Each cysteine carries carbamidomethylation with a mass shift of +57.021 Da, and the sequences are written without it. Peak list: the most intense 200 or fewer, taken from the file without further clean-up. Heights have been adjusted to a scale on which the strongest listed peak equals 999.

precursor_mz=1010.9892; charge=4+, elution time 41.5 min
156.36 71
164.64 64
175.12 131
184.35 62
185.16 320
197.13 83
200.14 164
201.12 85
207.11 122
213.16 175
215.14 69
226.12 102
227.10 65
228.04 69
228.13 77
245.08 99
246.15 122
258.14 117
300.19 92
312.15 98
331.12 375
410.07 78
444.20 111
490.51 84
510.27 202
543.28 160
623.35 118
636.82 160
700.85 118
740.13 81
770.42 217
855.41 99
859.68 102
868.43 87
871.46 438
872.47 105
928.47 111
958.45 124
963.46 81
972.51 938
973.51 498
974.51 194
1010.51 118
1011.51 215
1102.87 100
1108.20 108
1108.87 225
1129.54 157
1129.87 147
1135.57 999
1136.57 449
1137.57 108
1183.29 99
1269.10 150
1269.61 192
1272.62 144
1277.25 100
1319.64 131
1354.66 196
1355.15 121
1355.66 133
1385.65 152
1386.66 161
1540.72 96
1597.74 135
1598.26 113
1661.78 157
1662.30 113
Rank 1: VLSENIKDEELAVFYRELM[+15.9949]ESEAGHYTTFITYAR
Certainty: high, 90%
Mods: oxidation on M19
Formula: C181H274N44O59S
Calculated monoisotopic mass: 4039.9513 Da
Precursor mass error: -5.8 ppm
Intensity explained: 59%
Bond coverage: 13 of 33
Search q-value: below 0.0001
Protein: tRNA--hydroxylase (Fjoh_3409, A5FEF3)
Taxon: Flavobacterium johnsoniae
Measured neutral mass: 4039.928 Da
Stretches of unproven order: V1-L2, E4-N5, I6-E22, A23-G24, T31-Y32
Explained peaks:
175.12 y1
185.16 a2
197.13 int(IT-H2O)
200.14 int(NI-CO)
201.12 int(LS)
213.16 b2
215.14 int(IT)
228.13 int(NI)
245.08 int(DE)
246.15 y2
300.19 b3
331.12 int(SEN)
444.20 int(LSEN)
510.27 y4
543.28 b5
623.35 y5
636.82 y10++
700.85 y12++
770.42 y6
871.46 y7
872.47 y7 isotope
972.51 y8
973.51 y8 isotope
974.51 y8 2nd isotope
1135.57 y9
1136.57 y9 isotope
1137.57 y9 2nd isotope
1272.62 y10

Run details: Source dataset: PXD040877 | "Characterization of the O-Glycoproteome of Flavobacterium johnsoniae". Sample from Flavobacterium johnsoniae UW101. The proteins underwent trypsin digestion. The peptides were measured on Orbitrap Fusion Lumos.